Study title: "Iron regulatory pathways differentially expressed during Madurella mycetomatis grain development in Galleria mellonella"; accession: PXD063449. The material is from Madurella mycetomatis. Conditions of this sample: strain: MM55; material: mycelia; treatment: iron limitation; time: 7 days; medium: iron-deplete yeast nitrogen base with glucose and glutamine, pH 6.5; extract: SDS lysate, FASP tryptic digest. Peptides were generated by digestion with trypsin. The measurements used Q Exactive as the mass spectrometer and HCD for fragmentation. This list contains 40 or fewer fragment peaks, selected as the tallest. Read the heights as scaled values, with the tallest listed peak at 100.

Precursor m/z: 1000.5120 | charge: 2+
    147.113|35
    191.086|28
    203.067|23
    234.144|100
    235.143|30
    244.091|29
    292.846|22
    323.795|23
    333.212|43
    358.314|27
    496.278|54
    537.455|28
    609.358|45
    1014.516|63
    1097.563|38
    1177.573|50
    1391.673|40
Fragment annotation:
147.11 → y1 +K
234.14 → y2 +S
333.21 → y3 +V
496.28 → y4 +Y
609.36 → y5 +L
1014.52 → b9
1177.57 → b10 +Y
1391.67 → b12 +VD
1097.56 → y9-NH3
244.09 → int. DQ
Best match: KLEATEVDQYVDLYVSK (confidence 90%)
Modified residues: none
Precursor mass error: -2.8 ppm
Backbone bonds with an ion: 7 of 16
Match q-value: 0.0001
Taxon: Madurella mycetomatis
Neutral mass: 1999.009 Da